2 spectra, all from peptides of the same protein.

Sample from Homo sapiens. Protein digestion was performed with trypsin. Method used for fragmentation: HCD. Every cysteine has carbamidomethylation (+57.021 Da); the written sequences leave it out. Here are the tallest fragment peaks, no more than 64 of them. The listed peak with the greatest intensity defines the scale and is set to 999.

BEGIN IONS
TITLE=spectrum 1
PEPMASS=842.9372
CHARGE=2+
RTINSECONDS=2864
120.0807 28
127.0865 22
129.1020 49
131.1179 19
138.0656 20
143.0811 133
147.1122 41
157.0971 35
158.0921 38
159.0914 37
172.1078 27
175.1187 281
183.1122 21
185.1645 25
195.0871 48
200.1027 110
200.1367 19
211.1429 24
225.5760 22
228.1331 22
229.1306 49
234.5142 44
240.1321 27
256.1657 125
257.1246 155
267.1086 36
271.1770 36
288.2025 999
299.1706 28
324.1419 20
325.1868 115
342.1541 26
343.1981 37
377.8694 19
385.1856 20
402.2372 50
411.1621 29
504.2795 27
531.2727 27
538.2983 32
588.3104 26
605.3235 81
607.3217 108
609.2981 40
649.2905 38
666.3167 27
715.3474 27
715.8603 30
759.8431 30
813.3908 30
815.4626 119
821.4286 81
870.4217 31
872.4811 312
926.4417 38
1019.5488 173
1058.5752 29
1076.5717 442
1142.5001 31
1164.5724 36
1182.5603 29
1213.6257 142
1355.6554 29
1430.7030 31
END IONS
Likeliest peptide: (+43.01)-VLSEHGFGPITTDIR, probability 0.99
Assigned peaks: 120.0807 = imm F, 143.0811 = b1, 158.0921 = y1-NH3, 175.1187 = y1, 195.0871 = int(HG), 211.1429 = int(PI), 256.1657 = b2, 267.1086 = int(EH), 271.1770 = y2-NH3, 288.2025 = y2, 325.1868 = b3-H2O, 342.1541 = int(HGF), 343.1981 = b3, 411.1621 = int(SEHG), 504.2795 = y4, 605.3235 = y5, 607.3217 = y11(2+), 609.2981 = b5, 666.3167 = b6, 715.3474 = y13(2+), 813.3908 = b7, 815.4626 = y7, 870.4217 = b8, 872.4811 = y8, 1019.5488 = y9, 1058.5752 = y10-H2O, 1076.5717 = y10, 1213.6257 = y11

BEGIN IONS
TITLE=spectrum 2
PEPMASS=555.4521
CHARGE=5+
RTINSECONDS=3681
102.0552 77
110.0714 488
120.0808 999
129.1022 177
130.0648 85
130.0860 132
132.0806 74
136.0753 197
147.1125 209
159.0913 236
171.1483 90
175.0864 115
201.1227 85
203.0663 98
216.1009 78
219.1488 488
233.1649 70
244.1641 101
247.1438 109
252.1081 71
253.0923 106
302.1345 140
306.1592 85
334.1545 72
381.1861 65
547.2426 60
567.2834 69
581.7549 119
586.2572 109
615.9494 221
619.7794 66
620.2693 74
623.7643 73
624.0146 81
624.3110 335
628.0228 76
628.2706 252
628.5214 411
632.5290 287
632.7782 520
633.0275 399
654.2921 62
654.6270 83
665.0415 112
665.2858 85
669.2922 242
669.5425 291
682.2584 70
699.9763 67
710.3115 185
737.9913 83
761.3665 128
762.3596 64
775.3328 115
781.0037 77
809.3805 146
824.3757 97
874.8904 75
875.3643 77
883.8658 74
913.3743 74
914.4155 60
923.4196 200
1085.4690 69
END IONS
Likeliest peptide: VFWENHDPTQGMRQGNDHGTQYR, probability 0.99
Assigned peaks: 102.0552 = imm E, 110.0714 = imm H, 120.0808 = imm F, 136.0753 = imm Y, 159.0913 = imm W, 219.1488 = a2, 247.1438 = b2, 252.1081 = int(NH), 253.0923 = int(HD), 306.1592 = int(FW-CO), 334.1545 = int(FW), 381.1861 = y6(2+), 567.2834 = y4, 615.9494 = y16(3+), 624.3110 = y5, 654.2921 = y17(3+), 654.6270 = y17(3+) M+1, 699.9763 = y18(3+), 737.9913 = y19(3+), 761.3665 = y6, 781.0037 = y20(3+), 824.3757 = y14(2+), 874.8904 = y15(2+), 914.4155 = y16-H2O(2+), 923.4196 = y16(2+)

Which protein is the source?
Mitochondrial peptide methionine sulfoxide reductase (MSRA, Q9UJ68).

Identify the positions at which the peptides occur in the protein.
VFWENHDPTQGMRQGNDHGTQYR (136-158), VLSEHGFGPITTDIR (182-196).

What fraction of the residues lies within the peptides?
38 of 235 residues, which is 16%.